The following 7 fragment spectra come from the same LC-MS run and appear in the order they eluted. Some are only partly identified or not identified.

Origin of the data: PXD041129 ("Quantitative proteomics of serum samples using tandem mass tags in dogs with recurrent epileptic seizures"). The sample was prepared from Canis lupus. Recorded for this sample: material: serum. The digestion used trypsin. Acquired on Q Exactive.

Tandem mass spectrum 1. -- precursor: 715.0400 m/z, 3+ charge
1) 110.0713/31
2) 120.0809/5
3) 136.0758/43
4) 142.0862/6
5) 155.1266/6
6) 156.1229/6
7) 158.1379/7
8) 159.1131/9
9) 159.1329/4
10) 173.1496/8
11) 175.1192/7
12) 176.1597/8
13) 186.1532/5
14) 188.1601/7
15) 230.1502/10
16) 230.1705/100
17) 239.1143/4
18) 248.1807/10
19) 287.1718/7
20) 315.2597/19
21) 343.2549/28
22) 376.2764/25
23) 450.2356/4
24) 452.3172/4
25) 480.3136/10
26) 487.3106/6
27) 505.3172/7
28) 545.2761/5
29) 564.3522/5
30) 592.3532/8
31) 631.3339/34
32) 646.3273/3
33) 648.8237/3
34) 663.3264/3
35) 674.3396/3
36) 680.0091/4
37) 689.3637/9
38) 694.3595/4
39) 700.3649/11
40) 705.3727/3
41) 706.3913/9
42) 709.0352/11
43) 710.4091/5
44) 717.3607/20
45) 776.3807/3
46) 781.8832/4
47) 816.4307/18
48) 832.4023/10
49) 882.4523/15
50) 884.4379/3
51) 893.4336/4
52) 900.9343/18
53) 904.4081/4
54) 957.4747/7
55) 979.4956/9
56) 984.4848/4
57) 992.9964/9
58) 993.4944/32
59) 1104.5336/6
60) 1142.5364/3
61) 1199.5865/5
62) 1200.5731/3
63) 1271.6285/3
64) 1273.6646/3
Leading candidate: not identified
Precursor neutral mass: 2142.098 Da

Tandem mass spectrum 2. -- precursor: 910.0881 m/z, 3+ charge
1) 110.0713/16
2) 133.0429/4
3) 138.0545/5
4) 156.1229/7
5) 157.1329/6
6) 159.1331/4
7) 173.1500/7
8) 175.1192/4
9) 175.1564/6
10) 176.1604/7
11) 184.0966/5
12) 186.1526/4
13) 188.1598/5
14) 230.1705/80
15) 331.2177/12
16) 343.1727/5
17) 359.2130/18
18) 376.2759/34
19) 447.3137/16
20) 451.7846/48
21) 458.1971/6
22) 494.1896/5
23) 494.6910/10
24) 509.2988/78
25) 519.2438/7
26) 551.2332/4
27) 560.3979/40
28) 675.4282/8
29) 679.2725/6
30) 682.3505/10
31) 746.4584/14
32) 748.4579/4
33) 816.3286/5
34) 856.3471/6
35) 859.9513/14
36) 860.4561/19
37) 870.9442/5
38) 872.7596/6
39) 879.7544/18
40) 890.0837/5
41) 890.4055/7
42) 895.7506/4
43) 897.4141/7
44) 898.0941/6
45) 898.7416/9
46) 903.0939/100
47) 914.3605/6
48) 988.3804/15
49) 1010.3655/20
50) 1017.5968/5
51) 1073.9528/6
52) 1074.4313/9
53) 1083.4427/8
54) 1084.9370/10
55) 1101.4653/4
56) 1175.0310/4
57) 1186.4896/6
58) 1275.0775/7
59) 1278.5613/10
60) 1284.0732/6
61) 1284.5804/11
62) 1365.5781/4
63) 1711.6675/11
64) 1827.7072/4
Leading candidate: (tmt)-EC(cam)C(cam)HGDLLEC(cam)ADDRADLAK(tmt) with a sodium ion in place of a proton (+21.982 Da) (unlocalised)
Estimated confidence: strong, 90%
Precursor neutral mass: 2727.242 Da
Labelled peaks: 110.0713 imm(H), 133.0429 imm(C(cam)), 230.1705 intact tag, 331.2177 a1, 343.1727 DRA internal, 359.2130 b1, 376.2759 y1, 447.3137 y2, 451.7846 y6(2+), 458.1971 ADDR internal, 494.6910 b6(2+), 509.2988 y7(2+), 519.2438 b2, 551.2332 b7(2+), 560.3979 y3, 675.4282 y4, 679.2725 b3, 682.3505 y10(2+), 746.4584 y5, 816.3286 b4, 856.3471 b12(2+), 870.9442 y13(2+), 988.3804 b6, 1017.5968 y7, 1083.4427 b7-H2O, 1084.9370 b16(2+), 1101.4653 b7, 1365.5781 b9, 1711.6675 b12

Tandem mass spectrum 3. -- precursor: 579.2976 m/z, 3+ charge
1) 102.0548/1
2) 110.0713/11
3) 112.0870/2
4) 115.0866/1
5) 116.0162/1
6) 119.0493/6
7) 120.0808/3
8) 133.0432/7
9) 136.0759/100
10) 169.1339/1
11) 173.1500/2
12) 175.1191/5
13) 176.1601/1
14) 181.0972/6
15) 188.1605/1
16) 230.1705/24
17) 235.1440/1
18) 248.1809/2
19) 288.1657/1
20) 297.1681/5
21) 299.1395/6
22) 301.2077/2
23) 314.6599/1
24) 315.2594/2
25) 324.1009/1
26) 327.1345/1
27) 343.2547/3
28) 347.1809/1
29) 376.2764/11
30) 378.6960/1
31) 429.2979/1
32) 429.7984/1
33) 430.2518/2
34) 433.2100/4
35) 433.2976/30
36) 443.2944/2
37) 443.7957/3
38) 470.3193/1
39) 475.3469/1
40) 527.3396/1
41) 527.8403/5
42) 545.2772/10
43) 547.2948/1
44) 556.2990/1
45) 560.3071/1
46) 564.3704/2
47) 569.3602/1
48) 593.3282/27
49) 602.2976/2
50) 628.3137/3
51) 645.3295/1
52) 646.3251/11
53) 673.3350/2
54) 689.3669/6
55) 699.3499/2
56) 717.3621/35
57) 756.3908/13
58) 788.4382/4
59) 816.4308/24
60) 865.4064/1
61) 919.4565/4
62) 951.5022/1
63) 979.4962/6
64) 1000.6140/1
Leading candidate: (tmt)-AEDTAVYYC(cam)GK(tmt) at M+1
Estimated confidence: very strong, 99%
Calculated mass: 1733.8700 Da
Cleavages seen: 10 of 10
Precursor neutral mass: 1734.871 Da (M+1 peak)
Order taken from the database: none
Labelled peaks: 102.0548 imm(E), 133.0432 imm(C(cam)), 136.0759 imm(Y), 230.1705 intact tag, 297.1681 y3(2+), 299.1395 YY-CO internal, 301.2077 b1, 324.1009 YC(cam) internal, 327.1345 YY internal, 376.2764 y1, 378.6960 y4(2+), 430.2518 b2, 433.2976 y2, 545.2772 b3, 593.3282 y3, 628.3137 b4-H2O, 646.3251 b4, 689.3669 a5, 699.3499 b5-H2O, 717.3621 b5, 756.3908 y4, 788.4382 a6, 816.4308 b6, 919.4565 y5, 951.5022 a7, 979.4962 b7

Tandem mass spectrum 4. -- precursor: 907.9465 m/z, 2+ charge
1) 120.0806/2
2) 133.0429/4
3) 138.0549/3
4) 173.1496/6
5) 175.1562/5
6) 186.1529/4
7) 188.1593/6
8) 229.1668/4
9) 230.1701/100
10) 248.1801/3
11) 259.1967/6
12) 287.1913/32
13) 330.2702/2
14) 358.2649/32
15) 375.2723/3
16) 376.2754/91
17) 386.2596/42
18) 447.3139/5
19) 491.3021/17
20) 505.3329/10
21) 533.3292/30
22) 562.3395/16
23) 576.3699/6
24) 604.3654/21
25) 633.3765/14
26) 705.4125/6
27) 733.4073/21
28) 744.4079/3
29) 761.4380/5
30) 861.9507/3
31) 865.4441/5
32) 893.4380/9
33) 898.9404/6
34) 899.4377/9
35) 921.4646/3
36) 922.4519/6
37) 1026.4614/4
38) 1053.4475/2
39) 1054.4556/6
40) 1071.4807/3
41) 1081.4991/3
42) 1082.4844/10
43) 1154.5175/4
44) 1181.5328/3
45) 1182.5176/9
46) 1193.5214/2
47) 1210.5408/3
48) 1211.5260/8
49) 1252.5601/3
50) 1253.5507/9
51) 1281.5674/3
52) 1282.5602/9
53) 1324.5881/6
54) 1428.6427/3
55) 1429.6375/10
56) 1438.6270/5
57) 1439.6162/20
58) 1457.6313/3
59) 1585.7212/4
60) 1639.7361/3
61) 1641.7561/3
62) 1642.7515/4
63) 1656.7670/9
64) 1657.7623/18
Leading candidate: (tmt)-GVFAEC(cam)C(cam)Q(deam)AADK(tmt)
Estimated confidence: very strong, 99%
Calculated mass: 1813.8745 Da
Cleavages seen: 10 of 11
Precursor neutral mass: 1813.878 Da
Order taken from the database: C7-Q8
Labelled peaks: 120.0806 imm(F), 133.0429 imm(C(cam)), 230.1701 intact tag, 259.1967 a1, 287.1913 b1, 358.2649 a2, 376.2754 y1, 386.2596 b2, 491.3021 y2, 505.3329 a3, 533.3292 b3, 562.3395 y3, 576.3699 a4, 604.3654 b4, 633.3765 y4, 705.4125 a5, 733.4073 b5, 744.4079 y5-H2O, 865.4441 a6, 893.4380 b6, 898.9404 precursor-H2O(2+), 899.4377 precursor-NH3(2+), 922.4519 y6, 1082.4844 y7, 1154.5175 a8, 1182.5176 b8, 1193.5214 y8-H2O, 1211.5260 y8, 1253.5507 b9, 1282.5602 y9, 1324.5881 b10, 1429.6375 y10, 1439.6162 b11

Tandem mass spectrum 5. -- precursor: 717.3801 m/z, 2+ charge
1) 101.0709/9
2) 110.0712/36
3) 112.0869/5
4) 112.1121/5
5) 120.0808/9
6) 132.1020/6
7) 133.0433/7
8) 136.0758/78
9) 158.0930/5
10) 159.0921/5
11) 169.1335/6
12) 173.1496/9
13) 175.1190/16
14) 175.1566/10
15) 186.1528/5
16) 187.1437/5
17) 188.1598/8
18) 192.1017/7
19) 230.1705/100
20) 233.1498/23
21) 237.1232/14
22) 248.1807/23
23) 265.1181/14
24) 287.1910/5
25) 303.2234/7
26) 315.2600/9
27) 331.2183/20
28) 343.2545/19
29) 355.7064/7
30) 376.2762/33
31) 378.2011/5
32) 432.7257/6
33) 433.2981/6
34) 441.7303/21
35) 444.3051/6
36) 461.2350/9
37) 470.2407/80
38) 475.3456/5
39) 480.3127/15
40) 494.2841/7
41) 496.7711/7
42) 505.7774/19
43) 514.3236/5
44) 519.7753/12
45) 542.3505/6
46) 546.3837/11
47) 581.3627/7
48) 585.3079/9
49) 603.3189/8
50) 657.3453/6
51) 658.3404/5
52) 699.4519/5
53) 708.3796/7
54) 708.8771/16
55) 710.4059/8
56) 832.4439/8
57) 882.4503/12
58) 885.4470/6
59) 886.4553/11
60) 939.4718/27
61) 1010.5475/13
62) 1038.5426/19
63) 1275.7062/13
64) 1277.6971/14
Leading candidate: (tmt)-LHTEGDGVYTL
Estimated confidence: very strong, 99%
Calculated mass: 1432.7401 Da
Cleavages seen: 9 of 10
Precursor neutral mass: 1432.746 Da
Cleavage: one end was not made by the enzyme
Order taken from the database: G5-D6
Labelled peaks: 110.0712 imm(H), 132.1020 y1, 136.0758 imm(Y), 230.1705 intact tag, 233.1498 y2, 237.1232 YT-CO internal, 265.1181 YT internal, 315.2600 a1, 343.2545 b1, 378.2011 y3-H2O, 432.7257 b6-H2O(2+), 441.7303 b6(2+), 461.2350 b7-H2O(2+), 470.2407 b7(2+), 480.3127 b2, 519.7753 b8(2+), 581.3627 b3, 708.3796 precursor-H2O(2+), 710.4059 b4, 882.4503 b6, 939.4718 b7, 1010.5475 a8, 1038.5426 b8

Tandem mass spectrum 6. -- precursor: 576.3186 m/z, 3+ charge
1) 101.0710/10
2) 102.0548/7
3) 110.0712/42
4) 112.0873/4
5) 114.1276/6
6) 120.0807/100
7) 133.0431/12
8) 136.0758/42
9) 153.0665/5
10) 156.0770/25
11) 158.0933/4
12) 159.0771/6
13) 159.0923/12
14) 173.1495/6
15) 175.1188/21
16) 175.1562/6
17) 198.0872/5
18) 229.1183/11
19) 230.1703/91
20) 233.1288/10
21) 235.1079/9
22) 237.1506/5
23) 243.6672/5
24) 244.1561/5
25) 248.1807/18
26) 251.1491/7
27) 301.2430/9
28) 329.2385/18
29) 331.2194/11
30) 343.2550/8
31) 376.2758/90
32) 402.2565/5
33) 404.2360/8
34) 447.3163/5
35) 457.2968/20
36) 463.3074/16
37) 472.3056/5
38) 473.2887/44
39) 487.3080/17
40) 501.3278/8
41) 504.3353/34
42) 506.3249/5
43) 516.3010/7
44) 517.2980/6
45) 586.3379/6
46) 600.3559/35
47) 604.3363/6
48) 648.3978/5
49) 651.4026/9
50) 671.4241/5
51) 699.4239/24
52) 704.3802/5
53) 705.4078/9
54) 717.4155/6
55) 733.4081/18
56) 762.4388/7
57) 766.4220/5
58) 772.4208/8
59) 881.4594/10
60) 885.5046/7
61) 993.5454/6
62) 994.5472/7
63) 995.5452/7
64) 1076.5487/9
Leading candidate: (tmt)-VQP(ox)YLDDFQK(tmt)
Estimated confidence: moderate, 70%
Precursor neutral mass: 1725.934 Da
Labelled peaks: 101.0710 imm(Q), 120.0807 imm(F), 136.0758 imm(Y), 229.1183 LD internal, 230.1703 intact tag, 244.1561 y2-NH3(2+), 301.2430 a1, 329.2385 b1, 376.2758 y1, 457.2968 b2, 487.3080 y2-NH3, 504.3353 y2, 651.4026 y3, 733.4081 b4, 766.4220 y4, 881.4594 y5, 994.5472 y6, 995.5452 y6+i, 1076.5487 b7

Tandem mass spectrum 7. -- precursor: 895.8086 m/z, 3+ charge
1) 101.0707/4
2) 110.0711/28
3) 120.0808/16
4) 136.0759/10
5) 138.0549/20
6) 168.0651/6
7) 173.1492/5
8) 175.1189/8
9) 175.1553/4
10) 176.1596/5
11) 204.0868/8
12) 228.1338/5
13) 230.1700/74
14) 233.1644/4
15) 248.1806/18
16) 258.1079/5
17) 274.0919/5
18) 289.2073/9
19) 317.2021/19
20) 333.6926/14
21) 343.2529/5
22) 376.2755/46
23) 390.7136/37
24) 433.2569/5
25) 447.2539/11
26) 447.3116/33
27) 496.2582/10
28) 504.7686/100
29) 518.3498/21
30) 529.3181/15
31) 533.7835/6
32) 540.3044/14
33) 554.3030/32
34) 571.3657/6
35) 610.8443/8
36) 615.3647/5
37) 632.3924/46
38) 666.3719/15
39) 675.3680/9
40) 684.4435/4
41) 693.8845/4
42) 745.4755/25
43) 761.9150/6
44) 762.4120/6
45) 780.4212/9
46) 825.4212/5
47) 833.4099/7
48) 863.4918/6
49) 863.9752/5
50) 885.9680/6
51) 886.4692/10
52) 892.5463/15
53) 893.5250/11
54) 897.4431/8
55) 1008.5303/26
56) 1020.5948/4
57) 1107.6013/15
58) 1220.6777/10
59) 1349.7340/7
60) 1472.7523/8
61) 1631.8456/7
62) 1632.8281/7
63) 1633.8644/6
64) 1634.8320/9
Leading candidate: none found
Precursor neutral mass: 2684.404 Da